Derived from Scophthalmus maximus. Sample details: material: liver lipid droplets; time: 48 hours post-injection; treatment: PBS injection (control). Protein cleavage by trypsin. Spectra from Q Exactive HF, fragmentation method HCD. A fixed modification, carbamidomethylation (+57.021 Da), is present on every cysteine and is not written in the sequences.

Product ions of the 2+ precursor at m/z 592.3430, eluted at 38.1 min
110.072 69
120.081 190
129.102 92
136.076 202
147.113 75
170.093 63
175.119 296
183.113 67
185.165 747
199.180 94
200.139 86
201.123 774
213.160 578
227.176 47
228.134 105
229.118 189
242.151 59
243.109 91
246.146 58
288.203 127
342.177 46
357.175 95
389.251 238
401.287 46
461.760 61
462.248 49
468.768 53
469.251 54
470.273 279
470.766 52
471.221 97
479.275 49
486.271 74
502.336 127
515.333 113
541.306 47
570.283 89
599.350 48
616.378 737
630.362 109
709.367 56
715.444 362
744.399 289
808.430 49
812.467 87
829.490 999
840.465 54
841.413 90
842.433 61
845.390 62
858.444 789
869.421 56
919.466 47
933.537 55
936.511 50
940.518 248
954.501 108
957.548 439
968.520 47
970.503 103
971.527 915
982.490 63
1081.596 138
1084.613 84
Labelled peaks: 175.119 -> y1, 185.165 -> a2, 213.160 -> b2, 288.203 -> y2, 342.177 -> int. LNN, 401.287 -> y3, 486.271 -> y8^2, 515.333 -> y4, 630.362 -> y5, 744.399 -> y6, 841.413 -> y7-17, 858.444 -> y7, 954.501 -> y8-17, 971.527 -> y8, 1084.613 -> y9
Suggested sequence: VLLNNDNLLR
ID confidence: 0.99
Error: -0.5 ppm
Matched intensity: 38%
Bonds covered: 9 of 9
Order not shown by the fragments: none
Likely co-fragmented peptide: DLQNVNITLR/2 at m/z 593.33, with 229.118 -> b2, 357.175 -> b3, 389.251 -> y3, 471.221 -> b4, 502.336 -> y4, 616.378 -> y5, 715.444 -> y6, 829.490 -> y7, 957.548 -> y8